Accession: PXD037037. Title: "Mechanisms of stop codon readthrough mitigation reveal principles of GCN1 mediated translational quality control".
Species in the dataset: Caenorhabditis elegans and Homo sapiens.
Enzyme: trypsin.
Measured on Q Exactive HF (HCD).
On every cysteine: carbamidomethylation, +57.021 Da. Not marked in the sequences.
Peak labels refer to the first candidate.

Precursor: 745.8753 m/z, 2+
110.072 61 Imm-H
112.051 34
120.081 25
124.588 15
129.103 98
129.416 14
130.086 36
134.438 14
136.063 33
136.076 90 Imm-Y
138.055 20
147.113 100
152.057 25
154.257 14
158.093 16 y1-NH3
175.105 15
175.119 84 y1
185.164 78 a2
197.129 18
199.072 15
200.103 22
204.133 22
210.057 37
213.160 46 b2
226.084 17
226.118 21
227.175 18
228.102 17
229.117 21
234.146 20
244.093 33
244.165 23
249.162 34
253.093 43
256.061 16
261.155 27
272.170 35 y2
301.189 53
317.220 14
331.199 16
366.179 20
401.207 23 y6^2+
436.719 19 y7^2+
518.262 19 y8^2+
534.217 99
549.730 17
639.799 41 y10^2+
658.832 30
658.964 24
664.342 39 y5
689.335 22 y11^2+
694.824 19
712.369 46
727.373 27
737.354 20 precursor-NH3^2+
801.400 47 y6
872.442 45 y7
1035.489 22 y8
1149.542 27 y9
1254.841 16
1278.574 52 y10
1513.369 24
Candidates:
* IVENYAHTQYPR - very high
Chemical formula: C67H99N19O20 | Theoretical neutral mass: 1489.7314 Da | Error: +3.1 ppm | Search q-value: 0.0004 | Protein's organism: Caenorhabditis elegans